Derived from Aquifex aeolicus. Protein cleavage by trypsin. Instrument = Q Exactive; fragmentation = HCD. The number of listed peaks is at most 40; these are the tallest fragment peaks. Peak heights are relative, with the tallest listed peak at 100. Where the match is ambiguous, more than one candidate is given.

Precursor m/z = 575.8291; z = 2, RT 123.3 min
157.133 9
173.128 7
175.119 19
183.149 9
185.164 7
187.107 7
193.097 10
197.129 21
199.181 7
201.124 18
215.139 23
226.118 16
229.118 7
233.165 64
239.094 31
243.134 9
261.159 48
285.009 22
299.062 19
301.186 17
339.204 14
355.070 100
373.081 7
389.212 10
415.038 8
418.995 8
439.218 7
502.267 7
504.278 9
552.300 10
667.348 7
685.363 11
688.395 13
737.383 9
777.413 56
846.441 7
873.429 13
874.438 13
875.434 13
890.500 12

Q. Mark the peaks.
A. 233.165 is a2 | 261.159 is b2 | 339.204 is LPQ internal | 389.212 is y6²⁺ | 439.218 is y3 | 502.267 is PQIY internal | 552.300 is y4 | 777.413 is y6 | 890.500 is y7

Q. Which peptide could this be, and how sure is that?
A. FLLPQIYEK
P(correct): 95%
Competing matches: none found

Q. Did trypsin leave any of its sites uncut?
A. It has none.

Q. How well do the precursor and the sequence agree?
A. The mass error is +0.2 ppm, as the calculated m/z is 575.8290.

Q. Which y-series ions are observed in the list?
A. y3, y4, y6 and y7.